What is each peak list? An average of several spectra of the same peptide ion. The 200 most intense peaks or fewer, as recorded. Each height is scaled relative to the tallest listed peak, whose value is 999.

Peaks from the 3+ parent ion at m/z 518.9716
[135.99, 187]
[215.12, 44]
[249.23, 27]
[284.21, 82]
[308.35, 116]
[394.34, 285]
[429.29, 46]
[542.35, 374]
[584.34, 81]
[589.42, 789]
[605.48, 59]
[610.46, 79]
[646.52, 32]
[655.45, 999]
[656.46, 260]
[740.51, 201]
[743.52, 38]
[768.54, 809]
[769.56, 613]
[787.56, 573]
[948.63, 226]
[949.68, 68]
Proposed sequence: LAYHGLIPTLVTTR (confidence 0.90)
Backbone bonds with an ion: 4 of 13
Fragment matches: 135.99 [Y immonium], 394.34 [y7 2+], 542.35 [b5], 589.42 [y5], 655.45 [b6], 656.46 [b6 iso1], 740.51 [a7], 768.54 [b7], 787.56 [y7], 948.63 [b9-H2O], 949.68 [b9-H2O iso1]

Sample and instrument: The analysed material came from Zea mays. The technique used to fragment the peptides was HCD. Expect fragment mass errors of up to 0.5 m/z.